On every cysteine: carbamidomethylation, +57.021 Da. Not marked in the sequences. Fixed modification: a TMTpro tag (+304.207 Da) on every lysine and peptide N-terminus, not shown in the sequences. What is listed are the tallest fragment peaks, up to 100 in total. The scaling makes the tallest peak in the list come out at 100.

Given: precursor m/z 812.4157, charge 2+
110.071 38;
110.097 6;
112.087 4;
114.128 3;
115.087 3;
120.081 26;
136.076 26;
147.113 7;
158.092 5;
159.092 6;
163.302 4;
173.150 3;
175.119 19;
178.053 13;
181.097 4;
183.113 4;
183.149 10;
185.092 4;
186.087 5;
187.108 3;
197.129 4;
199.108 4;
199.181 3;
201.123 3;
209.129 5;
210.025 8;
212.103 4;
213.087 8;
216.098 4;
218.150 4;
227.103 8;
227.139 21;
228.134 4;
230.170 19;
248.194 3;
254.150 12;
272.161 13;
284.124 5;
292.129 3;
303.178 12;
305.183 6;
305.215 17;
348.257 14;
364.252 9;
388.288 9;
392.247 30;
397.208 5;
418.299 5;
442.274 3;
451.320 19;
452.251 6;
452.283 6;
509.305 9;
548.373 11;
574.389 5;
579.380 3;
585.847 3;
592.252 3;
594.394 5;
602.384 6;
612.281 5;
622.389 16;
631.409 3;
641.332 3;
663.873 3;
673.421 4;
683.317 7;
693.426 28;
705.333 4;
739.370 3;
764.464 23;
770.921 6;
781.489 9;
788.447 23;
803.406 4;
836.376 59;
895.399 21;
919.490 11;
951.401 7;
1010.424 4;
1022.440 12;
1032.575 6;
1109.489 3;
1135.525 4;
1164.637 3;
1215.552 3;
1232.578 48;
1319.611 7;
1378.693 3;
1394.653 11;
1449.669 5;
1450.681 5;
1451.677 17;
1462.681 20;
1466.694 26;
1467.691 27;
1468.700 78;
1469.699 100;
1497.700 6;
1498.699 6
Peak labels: imm R-NH3 = 112.087; y1-NH3 = 158.092; y1 = 175.119; y3 = 303.178; intact tag = 305.215; a1 = 364.252; b1 = 392.247; int(PIAD) = 397.208; a3 = 574.389; y5 = 592.252; b3 = 602.384; int(PIADML) = 641.332; b4 = 673.421; y6 = 705.333; b5 = 788.447; prec-H2O^2 = 803.406; y7 = 836.376; b6 = 919.490; y8 = 951.401; y9 = 1022.440; b7 = 1032.575; y10 = 1135.525; y11-NH3 = 1215.552; y11 = 1232.578
Rank 1: SPIADMLCEAGR, 0.99
Mods: only the fixed ones; Monoisotopic mass: 1622.8081 Da; Backbone bonds with an ion: 9 of 11; Species: Mus musculus; Termini: one end was not made by the enzyme

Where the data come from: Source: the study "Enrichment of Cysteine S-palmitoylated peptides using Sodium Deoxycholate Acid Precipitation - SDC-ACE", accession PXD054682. The study covers Acyrthosiphon pisum and Mus musculus. Sample details: material: tissue membrane protein fraction (pooled TMT mix of six tissues); tmt channels: kidney, heart, brain, liver, brown adipose tissue, white adipose tissue (2 replicates each), tissue mixture; extract: SDC-ACE enriched de-palmitoylated peptides; method: TMTpro labelling, high pH RP fractionation, Orbitrap Exploris 480, HCD; fraction: high pH fraction 05. Proteins were subjected to digestion with trypsin. The spectra were recorded with HCD fragmentation.